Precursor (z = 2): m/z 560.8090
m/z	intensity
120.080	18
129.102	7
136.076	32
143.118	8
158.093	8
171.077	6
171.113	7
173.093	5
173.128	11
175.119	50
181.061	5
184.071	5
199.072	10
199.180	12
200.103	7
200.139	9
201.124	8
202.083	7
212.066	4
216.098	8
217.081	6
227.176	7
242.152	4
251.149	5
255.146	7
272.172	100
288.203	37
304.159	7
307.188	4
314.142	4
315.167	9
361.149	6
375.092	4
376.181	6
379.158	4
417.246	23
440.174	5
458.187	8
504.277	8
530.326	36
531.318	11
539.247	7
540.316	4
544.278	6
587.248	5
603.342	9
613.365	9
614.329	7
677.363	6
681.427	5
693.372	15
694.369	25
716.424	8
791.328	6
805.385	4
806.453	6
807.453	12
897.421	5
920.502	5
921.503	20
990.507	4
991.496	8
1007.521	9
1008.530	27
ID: ISNLYNQLR
Match probability: 99%
Modifications: none; Backbone bonds with an ion: 6 of 8; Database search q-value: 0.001; Protein: Oxaloacetate decarboxylase alpha subunit (lpg0466, Q5ZYA6)
Peak annotations: 136.076 is immonium Y, 158.093 is y1-NH3, 173.128 is a2, 175.119 is y1, 201.124 is b2, 288.203 is y2, 315.167 is b3, 504.277 is y8^2, 693.372 is y5, 806.453 is y6, 920.502 is y7, 990.507 is y8-NH3, 1007.521 is y8

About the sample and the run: Organisms in this study: Legionella pneumophila subsp. pneumophila and Legionella pneumophila subsp. pneumophila str. Philadelphia 1. Digestion was done with trypsin. The mass spectrometer was Orbitrap Exploris 240.